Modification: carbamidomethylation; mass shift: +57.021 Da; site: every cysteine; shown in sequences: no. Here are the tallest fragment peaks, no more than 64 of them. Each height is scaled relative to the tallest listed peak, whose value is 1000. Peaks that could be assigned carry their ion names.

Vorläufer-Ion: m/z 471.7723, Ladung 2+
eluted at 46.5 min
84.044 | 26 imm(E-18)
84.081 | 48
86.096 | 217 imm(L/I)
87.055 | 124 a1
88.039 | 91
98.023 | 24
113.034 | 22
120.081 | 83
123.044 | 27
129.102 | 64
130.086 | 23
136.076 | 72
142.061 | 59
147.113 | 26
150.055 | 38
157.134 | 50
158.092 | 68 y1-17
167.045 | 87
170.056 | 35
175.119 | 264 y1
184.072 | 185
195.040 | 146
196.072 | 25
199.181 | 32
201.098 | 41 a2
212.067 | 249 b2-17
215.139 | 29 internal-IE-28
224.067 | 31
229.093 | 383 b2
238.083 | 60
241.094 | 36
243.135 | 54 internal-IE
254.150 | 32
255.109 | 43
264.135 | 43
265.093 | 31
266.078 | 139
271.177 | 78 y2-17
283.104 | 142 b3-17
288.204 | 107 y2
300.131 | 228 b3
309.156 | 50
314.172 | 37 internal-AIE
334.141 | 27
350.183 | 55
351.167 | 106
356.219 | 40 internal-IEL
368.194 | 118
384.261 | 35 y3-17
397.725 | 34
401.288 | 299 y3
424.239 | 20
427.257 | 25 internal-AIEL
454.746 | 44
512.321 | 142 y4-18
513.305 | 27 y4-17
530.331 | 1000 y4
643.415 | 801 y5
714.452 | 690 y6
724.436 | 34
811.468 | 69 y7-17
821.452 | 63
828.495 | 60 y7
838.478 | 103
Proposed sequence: NNAIELIR [99%]
PTMs: none; Chemical formula: C40H71N13O13; Explained intensity: 70%; Cleavages seen: 7 of 7; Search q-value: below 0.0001; Residues the ladder does not order: none

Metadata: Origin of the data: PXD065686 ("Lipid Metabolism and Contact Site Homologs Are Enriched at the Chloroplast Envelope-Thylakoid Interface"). The sample was prepared from Lathyrus oleraceus. Sample conditions: material: chloroplast membrane fraction; extract: sucrose gradient membrane fraction, in-gel tryptic digest. enzyme=trypsin. Note that the instrument was Orbitrap Eclipse.